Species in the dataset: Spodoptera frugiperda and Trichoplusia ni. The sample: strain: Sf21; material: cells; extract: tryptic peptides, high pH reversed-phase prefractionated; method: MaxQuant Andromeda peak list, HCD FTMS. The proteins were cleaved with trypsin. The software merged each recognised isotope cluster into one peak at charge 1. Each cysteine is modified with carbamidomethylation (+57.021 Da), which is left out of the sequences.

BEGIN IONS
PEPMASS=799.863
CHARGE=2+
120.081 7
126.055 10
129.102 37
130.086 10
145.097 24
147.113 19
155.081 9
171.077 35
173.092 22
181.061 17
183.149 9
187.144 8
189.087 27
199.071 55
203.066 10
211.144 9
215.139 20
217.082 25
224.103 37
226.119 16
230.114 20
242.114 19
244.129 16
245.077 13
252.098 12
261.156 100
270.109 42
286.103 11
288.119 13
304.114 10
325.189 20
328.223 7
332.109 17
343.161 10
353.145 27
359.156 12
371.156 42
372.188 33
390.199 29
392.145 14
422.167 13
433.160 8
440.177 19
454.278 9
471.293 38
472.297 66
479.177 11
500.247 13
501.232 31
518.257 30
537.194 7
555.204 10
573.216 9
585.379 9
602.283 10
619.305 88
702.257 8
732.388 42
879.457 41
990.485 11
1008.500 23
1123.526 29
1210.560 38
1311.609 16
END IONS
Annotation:
| m/z | ion |
|---|---|
| 120.08 | immonium F |
| 129.10 | y1-H2O |
| 130.09 | y1-NH3 |
| 145.10 | int AT-CO |
| 147.11 | y1 |
| 155.08 | int AT-H2O |
| 173.09 | int AT |
| 187.14 | int LT-CO |
| 189.09 | a2 |
| 199.07 | b2-H2O |
| 203.07 | int SD |
| 215.14 | int LT |
| 217.08 | b2 |
| 230.11 | int TQ |
| 244.13 | y2-NH3 |
| 245.08 | int DE |
| 261.16 | y2 |
| 270.11 | b3-H2O |
| 286.10 | int TSD-H2O |
| 288.12 | b3 |
| 304.11 | int TSD |
| 332.11 | int SDE |
| 359.16 | int TQE |
| 371.16 | b4-H2O |
| 372.19 | y3-H2O |
| 390.20 | y3 |
| 392.15 | int DEF |
| 433.16 | int TSDE |
| 479.18 | int SDEF |
| 500.25 | y4-H2O |
| 501.23 | y4-NH3 |
| 518.26 | y4 |
| 573.22 | b6-H2O |
| 602.28 | y5-NH3 |
| 619.31 | y5 |
| 702.26 | b7-H2O |
| 732.39 | y6 |
| 879.46 | y7 |
| 990.49 | y8-H2O |
| 1008.50 | y8 |
| 1123.53 | y9 |
| 1210.56 | y10 |
| 1311.61 | y11 |
Best match: ESATSDEFLTQENK (prob. 0.99)
Explained intensity: 73%; Bond coverage: 12 of 13; Species: Spodoptera frugiperda; Neutral mass: 1597.711 Da; Order not fixed by the main ion series: E1-S2